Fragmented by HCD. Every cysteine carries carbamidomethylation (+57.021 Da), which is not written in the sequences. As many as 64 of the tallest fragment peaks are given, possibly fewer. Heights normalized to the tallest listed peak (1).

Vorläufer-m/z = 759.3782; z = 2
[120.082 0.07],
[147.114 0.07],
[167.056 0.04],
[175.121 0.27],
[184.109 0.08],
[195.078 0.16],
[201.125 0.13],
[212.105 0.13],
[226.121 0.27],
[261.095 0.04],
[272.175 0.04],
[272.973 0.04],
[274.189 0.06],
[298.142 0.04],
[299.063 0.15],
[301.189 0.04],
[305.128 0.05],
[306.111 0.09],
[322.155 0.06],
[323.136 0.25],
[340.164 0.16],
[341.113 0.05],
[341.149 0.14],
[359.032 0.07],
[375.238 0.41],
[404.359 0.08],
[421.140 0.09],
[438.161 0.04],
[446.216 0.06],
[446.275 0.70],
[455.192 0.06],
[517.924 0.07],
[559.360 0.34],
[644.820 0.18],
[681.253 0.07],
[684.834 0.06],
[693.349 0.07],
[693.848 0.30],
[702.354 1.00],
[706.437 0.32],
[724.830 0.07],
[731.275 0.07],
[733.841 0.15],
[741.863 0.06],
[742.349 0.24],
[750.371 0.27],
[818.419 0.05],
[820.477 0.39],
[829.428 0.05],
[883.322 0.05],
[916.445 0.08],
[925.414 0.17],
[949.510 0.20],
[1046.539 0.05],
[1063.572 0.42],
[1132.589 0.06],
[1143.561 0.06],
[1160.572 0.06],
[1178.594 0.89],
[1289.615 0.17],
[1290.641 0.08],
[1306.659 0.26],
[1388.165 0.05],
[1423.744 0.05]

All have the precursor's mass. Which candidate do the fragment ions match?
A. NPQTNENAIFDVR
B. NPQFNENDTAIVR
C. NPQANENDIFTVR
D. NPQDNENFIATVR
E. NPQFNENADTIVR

Option D, NPQDNENFIATVR. How many b and y ions does each candidate match? 7 for A, 8 for B, 8 for C, 15 for D and 7 for E.

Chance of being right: 0.99
Fragment annotation:
175.121: y1
274.189: y2
375.238: y3
446.275: y4
559.360: y5
706.437: y6
820.477: y7
949.510: y8
1063.572: y9
1178.594: y10
1306.659: y11
702.354: y12++
212.105: b2
340.164: b3
455.192: b4
1046.539: y9-NH3
1160.572: y10-H2O
1289.615: y11-NH3
644.820: y11-H2O++
693.349: y12-H2O++
693.848: y12-NH3++
195.078: b2-NH3
322.155: b3-H2O
323.136: b3-NH3
438.161: b4-NH3
681.253: b6-NH3
184.109: a2
750.371: precursor-H2O++
201.125: internal TV
226.121: internal PQ
341.149: internal PQD
120.082: Imm-F